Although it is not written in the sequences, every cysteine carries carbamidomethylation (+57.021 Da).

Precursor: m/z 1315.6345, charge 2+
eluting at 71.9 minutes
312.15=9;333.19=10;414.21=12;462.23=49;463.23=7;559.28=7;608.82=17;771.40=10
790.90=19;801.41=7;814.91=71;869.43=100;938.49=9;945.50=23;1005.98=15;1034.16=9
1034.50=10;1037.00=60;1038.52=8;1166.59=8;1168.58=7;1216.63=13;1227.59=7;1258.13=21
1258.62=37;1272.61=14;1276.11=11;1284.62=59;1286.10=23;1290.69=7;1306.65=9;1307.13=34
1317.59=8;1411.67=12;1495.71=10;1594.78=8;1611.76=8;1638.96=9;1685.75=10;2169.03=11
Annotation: y15++ 814.91; y18++ 1037.00; y4 462.23; parent-NH3++ 1307.13; y9 945.50; y11++ 608.82; y11 1216.63; y13-NH3 1411.67; b19 2169.03; y3 333.19; y14++ 771.40; b14 1685.75; b3-H2O 312.15
Candidate: DTILDWED(+14.02)SLPDRDLALADEASR
P(correct): 0.20
Next best: DTILDWE(+14.02)DSLPDRDLALADEASR [0.15]
These differ only in where the modification sits.
Measured neutral mass: 2629.254 Da

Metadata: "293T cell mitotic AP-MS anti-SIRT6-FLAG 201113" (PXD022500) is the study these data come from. The sample analysed here came from Homo sapiens. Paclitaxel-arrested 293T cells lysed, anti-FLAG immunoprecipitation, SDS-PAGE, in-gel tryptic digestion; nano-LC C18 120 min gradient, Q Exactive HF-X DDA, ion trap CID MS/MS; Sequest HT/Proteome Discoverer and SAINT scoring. Sample conditions: strain: HEK293T; material: cells; treatment: paclitaxel (mitotic arrest); time: mitosis; medium: DMEM with 10% fetal bovine serum; extract: anti-FLAG immunoprecipitation, in-gel digest. Proteins were digested with trypsin. The spectra were recorded with HCD fragmentation.